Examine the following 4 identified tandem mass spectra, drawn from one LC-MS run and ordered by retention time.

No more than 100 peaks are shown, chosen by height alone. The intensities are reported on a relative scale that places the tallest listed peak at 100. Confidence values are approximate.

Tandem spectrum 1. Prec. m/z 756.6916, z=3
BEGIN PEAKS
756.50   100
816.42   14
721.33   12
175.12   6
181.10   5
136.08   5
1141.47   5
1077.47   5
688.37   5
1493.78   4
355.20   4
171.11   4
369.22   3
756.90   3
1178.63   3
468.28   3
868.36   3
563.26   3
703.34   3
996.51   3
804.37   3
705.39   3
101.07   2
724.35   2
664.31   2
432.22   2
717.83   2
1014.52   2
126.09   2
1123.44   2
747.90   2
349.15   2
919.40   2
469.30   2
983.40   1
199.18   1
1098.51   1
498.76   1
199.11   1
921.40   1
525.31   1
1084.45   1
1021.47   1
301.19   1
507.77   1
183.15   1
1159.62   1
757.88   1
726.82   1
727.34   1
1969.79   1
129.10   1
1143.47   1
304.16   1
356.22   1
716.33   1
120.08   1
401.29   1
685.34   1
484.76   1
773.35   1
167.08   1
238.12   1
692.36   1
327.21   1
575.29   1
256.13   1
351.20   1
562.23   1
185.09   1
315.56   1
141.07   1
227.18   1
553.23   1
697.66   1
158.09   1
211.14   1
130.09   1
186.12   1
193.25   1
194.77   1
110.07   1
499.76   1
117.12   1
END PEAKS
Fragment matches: 101.07 immonium Q, 136.08 immonium Y, 158.09 y1-17, 167.08 int PS-18, 171.11 int AV, 175.12 y1, 181.10 int PT-18, 183.15 a2, 185.09 int PS, 199.11 int PT, 211.14 b2, 238.12 int PSA-18, 256.13 int PSA, 304.16 y2, 349.15 int GYQ, 351.20 b4-18, 355.20 int PSAV, 369.22 b4, 432.22 y3, 468.28 b5, 525.31 b6, 562.23 y10-18(2+), 563.26 y4, 575.29 int PSAVGY, 664.31 y5, 688.37 b7, 717.83 y13-18(2+), 721.33 y6, 726.82 y13(2+), 804.37 y7-64, 816.42 b8, 868.36 y7, 919.40 y8-64, 983.40 y8, 996.51 b10-18, 1014.52 b10, 1077.47 y10-64, 1084.45 y9, 1123.44 y10-18, 1141.47 y10
Rank 1: IPSAVGYQPTLGTDM(+15.99)GTMQER - 99%
Formula: C95H154N26O34S2
Bonds covered: 17 of 20
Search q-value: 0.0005
Observed mass: 2267.053 Da

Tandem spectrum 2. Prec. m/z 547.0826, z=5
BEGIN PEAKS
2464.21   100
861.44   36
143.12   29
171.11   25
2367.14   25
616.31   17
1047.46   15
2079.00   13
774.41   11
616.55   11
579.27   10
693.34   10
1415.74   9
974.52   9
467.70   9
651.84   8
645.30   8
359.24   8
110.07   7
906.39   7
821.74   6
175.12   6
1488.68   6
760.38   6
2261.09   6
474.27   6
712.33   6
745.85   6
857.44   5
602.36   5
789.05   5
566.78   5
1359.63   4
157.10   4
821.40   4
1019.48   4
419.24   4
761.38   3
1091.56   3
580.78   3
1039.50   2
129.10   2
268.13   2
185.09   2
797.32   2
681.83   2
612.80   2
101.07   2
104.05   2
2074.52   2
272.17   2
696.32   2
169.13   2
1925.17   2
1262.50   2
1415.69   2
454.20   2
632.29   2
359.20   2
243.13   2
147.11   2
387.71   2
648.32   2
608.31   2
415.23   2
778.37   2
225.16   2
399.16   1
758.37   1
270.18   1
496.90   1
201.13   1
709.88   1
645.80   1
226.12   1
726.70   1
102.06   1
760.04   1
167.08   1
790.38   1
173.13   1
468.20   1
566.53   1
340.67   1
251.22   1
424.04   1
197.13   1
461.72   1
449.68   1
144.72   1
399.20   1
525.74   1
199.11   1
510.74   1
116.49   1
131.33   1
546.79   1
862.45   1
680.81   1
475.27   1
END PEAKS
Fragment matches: 101.07 immonium Q, 102.06 immonium E, 110.07 immonium H, 143.12 a2, 171.11 b2, 175.12 y1, 270.18 b3, 359.20 y6(2+), 359.24 y3, 387.71 y7(2+), 474.27 y4, 475.27 y4 isotope, 602.36 y5, 651.84 y12(2+), 693.34 y18(3+), 760.04 y20(3+), 774.41 y7, 789.05 y21(3+), 821.40 y22(3+), 821.74 y22(3+) isotope, 861.44 y8, 862.45 y8 isotope, 974.52 y9, 1039.50 y18(2+), 1415.74 y13, 2261.09 y20-17
Rank 1: VAVPSTVHC(+57.02)DHLIEAQISGDKDLAR - 99%
Formula: C116H191N35O39S
Bonds covered: 15 of 24
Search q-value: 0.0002
Observed mass: 2730.377 Da

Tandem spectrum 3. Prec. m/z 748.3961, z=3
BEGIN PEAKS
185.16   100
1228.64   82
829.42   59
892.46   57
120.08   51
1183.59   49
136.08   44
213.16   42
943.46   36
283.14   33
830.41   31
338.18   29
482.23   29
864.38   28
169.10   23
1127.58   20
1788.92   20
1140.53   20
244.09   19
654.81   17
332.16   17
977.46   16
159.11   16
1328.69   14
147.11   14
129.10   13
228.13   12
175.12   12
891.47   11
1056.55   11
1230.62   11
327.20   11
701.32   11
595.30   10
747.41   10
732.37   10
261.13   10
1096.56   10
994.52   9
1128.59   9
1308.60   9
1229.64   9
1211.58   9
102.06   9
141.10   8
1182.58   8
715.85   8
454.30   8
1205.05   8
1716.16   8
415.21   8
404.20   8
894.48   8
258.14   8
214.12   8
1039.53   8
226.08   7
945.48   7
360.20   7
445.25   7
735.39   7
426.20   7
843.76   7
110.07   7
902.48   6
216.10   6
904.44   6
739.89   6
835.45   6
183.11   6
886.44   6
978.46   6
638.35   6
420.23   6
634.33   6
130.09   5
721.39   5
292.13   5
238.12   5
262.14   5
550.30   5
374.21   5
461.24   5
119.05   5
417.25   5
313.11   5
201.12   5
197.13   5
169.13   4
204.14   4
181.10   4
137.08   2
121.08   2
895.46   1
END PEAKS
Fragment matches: 102.06 immonium E, 110.07 immonium H, 129.10 y1-18, 130.09 y1-17, 136.08 immonium Y, 137.08 immonium Y isotope, 147.11 y1, 185.16 a2, 213.16 b2, 262.14 y2, 327.20 b3, 374.21 int LM(+15.99)L, 415.21 y7(2+), 461.24 int SLM(+15.99)L, 482.23 y4, 595.30 y5, 638.35 b6-18, 732.37 y6, 829.42 y7, 894.48 y16(2+), 943.46 y8, 1039.53 y9-17, 1056.55 y9, 1127.58 y10, 1228.64 y11, 1229.64 y11 isotope
Rank 1: IVNESLM(+15.99)LVTALNPHIGYDK - 99%
Formula: C100H163N25O31S
Bonds covered: 13 of 19
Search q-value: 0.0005
Observed mass: 2242.166 Da

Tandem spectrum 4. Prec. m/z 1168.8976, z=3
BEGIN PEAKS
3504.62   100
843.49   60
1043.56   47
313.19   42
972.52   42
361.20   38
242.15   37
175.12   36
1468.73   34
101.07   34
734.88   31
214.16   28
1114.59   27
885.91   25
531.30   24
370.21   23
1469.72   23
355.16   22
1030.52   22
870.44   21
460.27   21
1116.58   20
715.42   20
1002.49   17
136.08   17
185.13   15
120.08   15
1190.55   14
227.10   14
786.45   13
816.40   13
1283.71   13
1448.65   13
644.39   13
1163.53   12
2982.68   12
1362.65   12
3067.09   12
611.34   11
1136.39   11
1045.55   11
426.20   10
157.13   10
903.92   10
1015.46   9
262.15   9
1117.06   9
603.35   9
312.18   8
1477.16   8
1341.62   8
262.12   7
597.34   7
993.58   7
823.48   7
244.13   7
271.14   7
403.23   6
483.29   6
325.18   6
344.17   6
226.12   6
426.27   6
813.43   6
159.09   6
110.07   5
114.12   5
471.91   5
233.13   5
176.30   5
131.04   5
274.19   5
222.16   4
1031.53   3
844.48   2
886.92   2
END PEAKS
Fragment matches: 110.07 immonium H, 120.08 immonium F, 175.12 y1, 262.12 b2, 312.18 y2, 597.34 y5, 611.34 b5, 813.43 y7, 823.48 b7, 870.44 y8, 993.58 b9, 1341.62 y25(2+)
Rank 1: FNVLHIVGLVGSIDNDFC(+57.02)GTDM(+15.99)TIGTDTALHR - 90%
Formula: C151H238N42O50S2
Bonds covered: 9 of 31
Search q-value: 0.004
Observed mass: 3503.671 Da

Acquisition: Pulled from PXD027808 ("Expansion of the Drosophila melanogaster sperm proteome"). The biological source of the sample is Drosophila melanogaster. The sample: strain: w1118; material: sperm from seminal vesicles; time: 7 days old; medium: cornmeal medium. The sample was digested using trypsin. Spectra from Q Exactive.